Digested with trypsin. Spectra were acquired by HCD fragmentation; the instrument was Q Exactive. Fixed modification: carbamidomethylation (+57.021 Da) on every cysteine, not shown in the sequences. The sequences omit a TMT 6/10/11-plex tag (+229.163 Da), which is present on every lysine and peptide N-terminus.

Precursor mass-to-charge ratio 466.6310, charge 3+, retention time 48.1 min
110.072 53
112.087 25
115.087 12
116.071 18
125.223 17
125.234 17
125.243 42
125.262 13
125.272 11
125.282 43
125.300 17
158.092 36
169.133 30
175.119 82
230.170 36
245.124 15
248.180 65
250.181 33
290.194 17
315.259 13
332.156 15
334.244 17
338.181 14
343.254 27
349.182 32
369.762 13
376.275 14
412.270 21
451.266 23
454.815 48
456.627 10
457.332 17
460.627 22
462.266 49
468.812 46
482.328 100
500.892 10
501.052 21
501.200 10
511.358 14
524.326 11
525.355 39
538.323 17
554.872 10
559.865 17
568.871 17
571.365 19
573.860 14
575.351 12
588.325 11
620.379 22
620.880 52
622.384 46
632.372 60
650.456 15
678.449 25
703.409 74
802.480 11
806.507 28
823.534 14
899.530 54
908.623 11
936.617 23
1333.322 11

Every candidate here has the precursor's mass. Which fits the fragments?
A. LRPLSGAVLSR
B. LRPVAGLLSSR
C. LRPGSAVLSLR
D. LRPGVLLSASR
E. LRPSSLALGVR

LRPVAGLLSSR, listed as B. The b and y ion matches total 6 for A, 16 for B, 5 for C, 6 for D and 5 for E.

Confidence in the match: 99%
Ions assigned: y1 (175.119) | y3 (349.182) | y4 (462.266) | y5 (575.351) | y6 (632.372) | y7 (703.409) | y8 (802.480) | y9 (899.530) | b1 (343.254) | b2++ (250.181) | b6 (823.534) | b6++ (412.270) | b7 (936.617) | b7++ (468.812) | b8++ (525.355) | b9++ (568.871) | y1-NH3 (158.092) | y2-NH3 (245.124) | y3-NH3 (332.156) | b2-NH3 (482.328) | b3-NH3++ (290.194) | b4-NH3 (678.449) | b6-NH3 (806.507) | b9-H2O++ (559.865) | a1 (315.259) | a7 (908.623) | precursor-H2O+++ (460.627) | immonium R-NH3 (112.087) | tag ion (230.170)